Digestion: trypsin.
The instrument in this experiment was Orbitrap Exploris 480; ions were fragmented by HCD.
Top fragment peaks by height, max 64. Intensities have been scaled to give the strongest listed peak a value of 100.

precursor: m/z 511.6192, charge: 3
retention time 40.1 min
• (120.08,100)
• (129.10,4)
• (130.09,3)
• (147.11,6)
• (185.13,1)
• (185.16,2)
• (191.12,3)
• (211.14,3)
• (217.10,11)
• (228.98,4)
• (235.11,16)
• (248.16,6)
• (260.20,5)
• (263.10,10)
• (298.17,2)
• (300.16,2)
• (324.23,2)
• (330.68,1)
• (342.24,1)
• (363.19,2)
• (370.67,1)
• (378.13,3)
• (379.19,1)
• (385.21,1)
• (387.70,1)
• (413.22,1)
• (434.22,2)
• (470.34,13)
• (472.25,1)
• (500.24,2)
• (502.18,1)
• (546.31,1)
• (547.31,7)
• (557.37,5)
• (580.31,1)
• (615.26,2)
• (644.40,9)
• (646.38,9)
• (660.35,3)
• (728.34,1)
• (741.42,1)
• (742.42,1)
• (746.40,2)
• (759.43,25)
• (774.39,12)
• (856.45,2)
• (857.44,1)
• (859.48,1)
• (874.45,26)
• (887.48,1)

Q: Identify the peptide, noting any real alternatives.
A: LREFNNIVLADTK
Probability correct: 99%

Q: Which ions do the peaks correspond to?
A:
120.08  imm(F)
129.10  y1-H2O
130.09  y1-NH3
147.11  y1
185.13  int LA
191.12  b3-H2O^2+
248.16  y2
300.16  int LAD
330.68  b5^2+
363.19  y3
379.19  b6-NH3^2+
387.70  b6^2+
434.22  y4
546.31  b4
547.31  y5
646.38  y6
660.35  b5
746.40  a6
774.39  b6
859.48  a7
887.48  b7
Further peaks fit a co-eluting peptide: FDDSSPLLK, 2+, precursor 511.26. Ions: y2 260.20, b2 263.10, b3 378.13, y4 470.34, y5 557.37, y6 644.40, y7 759.43, y8 874.45